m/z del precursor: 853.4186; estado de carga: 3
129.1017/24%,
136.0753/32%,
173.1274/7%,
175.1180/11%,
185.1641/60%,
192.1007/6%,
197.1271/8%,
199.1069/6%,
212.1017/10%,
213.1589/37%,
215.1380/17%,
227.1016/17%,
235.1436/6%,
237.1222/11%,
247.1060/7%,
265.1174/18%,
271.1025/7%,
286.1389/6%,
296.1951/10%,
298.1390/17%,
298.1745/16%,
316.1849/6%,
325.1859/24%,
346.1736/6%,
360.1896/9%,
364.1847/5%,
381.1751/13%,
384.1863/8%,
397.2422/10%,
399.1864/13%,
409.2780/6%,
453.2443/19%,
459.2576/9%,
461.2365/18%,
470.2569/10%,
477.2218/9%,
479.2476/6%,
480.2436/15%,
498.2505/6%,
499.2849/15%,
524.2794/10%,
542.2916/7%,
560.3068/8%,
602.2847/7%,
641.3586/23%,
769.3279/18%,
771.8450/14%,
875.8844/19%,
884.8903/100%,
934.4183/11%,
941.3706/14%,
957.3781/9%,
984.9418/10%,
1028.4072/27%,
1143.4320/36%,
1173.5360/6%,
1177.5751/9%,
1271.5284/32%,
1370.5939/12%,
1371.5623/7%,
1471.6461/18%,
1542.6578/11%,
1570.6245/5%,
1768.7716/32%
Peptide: LVYTLTVPEATVKDSGDYEC(cam)AAR (almost certain)
Modified residues: carbamidomethylation on C20; Chemical formula: C111H176N28O39S; Monoisotopic mass: 2557.2370 Da; Precursor error: -1.2 ppm; Explained intensity: 68%; Bonds covered: 14 of 22; From protein: Platelet-derived growth factor receptor alpha (PDGFRA, P16234); Taxon: Homo sapiens; Measured neutral mass: 2557.234 Da
Assignments:
- 136.0753: Imm-Y
- 175.1180: y1
- 185.1641: a2
- 197.1271: int VP
- 199.1069: int PE-CO
- 213.1589: b2
- 215.1380: int TL
- 227.1016: int PE
- 237.1222: int YT-CO
- 247.1060: int YT-H2O
- 265.1174: int YT
- 298.1390: int PEA
- 298.1745: int TVP
- 316.1849: int TLT
- 346.1736: int VYT-H2O
- 364.1847: int VYT
- 399.1864: int PEAT
- 459.2576: b4-H2O
- 477.2218: y4
- 479.2476: int YTLT
- 498.2505: int PEATV
- 769.3279: y6
- 771.8450: y14^2
- 875.8844: y16-H2O^2
- 884.8903: y16^2
- 934.4183: y17^2
- 941.3706: y8
- 984.9418: y18^2
- 1028.4072: y9
- 1143.4320: y10
- 1173.5360: y21^2
- 1271.5284: y11
- 1370.5939: y12
- 1471.6461: y13
- 1768.7716: y16

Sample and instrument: Taxon: Homo sapiens. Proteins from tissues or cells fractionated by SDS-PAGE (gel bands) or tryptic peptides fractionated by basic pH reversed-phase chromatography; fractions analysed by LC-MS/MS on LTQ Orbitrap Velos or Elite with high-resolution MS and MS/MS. Digestion: trypsin. Fragmented by HCD.